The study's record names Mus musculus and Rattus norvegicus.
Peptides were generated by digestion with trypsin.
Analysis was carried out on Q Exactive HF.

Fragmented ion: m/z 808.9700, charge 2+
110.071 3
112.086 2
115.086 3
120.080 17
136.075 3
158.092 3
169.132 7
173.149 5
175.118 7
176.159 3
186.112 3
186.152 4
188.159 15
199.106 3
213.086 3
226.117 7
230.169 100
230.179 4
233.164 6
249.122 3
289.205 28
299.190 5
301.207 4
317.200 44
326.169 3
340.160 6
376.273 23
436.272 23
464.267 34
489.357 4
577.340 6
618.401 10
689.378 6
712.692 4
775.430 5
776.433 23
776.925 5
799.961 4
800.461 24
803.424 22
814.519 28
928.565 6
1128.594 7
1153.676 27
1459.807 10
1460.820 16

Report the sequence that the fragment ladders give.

Precursor m/z 808.9700 at 2+ works out to 1615.925 Da neutral mass.

For the y series, read from the C-terminus and start from water plus a proton (19.018):
y1 376.273: +357.255 = K(+229.16)
y2 489.357: +113.084 = L/I
y3 618.401: +129.044 = E
y5 814.519: +196.118 = maybe P + V; order not shown
y6 928.565: +114.046 = N
y8 1153.676: +225.111 = maybe P + Q; order not shown
Remainder from the last y ion to MH+: 463.26 = maybe A + Y, or F + S, or H + P, after taking off the terminal +229.16; order not shown

b series, N-terminal residue first, counted from a proton (1.007):
b1 317.200: +316.193 = S with the terminal +229.16
b2 464.267: +147.067 = F
b4 689.378: +225.111 = maybe P + Q; order not shown
b5 803.424: +114.046 = N
b ion 1128.594: +325.170 = an unresolved gap
Going from the last b ion to the whole peptide (MH+ minus water): 470.33 = maybe K(+229.16) + L/I; order not shown

Reading, N- to C-terminus: [TMT6plex]-SF[225.111 Da]N[196.118 Da]ELK[TMT6plex] (unresolved stretches are given as masses). I and L are not distinguished.

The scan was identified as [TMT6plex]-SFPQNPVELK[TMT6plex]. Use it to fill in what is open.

225.111 Da is PQ, whose residues add up to 225.111.
196.118 Da is PV, whose residues add up to 196.121.
Total: 1615.934 Da calculated, 1615.925 Da from the precursor.

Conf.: confident, 99%
Fragment assignments: [(120.08, "Imm-F"), (226.12, "internal-PQ"), (230.17, "whole tag"), (289.21, "a1"), (317.20, "b1"), (326.17, "internal-PVE"), (340.16, "internal-PQN"), (376.27, "y1"), (436.27, "a2"), (464.27, "b2"), (489.36, "y2"), (577.34, "y8^2"), (618.40, "y3"), (689.38, "b4"), (775.43, "a5"), (799.96, "p-H2O^2"), (800.46, "p-NH3^2"), (803.42, "b5"), (814.52, "y5"), (928.57, "y6"), (1128.59, "b8"), (1153.68, "y8")]